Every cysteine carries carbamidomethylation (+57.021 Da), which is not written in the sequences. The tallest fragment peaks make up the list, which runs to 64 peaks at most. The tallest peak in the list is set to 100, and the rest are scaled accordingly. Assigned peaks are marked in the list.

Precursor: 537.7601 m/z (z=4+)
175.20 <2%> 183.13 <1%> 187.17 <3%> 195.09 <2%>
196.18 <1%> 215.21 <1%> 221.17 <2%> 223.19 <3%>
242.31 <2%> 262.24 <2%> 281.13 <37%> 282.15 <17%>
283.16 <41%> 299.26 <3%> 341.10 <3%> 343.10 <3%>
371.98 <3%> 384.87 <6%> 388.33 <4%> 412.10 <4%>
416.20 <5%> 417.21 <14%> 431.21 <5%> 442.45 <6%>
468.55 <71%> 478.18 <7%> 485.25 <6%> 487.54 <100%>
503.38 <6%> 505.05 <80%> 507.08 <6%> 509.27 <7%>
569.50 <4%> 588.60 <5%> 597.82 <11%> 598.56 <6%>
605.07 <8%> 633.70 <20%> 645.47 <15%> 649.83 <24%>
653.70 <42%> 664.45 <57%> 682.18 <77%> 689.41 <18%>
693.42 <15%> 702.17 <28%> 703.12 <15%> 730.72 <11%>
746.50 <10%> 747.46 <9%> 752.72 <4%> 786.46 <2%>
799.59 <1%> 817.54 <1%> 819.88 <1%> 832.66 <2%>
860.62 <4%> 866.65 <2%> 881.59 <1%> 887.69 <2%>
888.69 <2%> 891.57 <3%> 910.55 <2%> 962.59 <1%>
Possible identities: no reliable match

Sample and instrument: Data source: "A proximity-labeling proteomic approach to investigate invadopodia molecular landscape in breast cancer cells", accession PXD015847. Source species: Homo sapiens. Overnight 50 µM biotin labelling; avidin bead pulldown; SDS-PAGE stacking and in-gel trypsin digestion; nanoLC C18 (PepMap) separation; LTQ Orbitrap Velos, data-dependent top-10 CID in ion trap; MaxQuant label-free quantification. Sample details: strain: MDA-MB-231; material: cells; extract: avidin pulldown of biotinylated proteins. Cleaved with trypsin. Source instrument: LTQ Orbitrap Velos. MS2 resolution: low (0.5 m/z tolerance).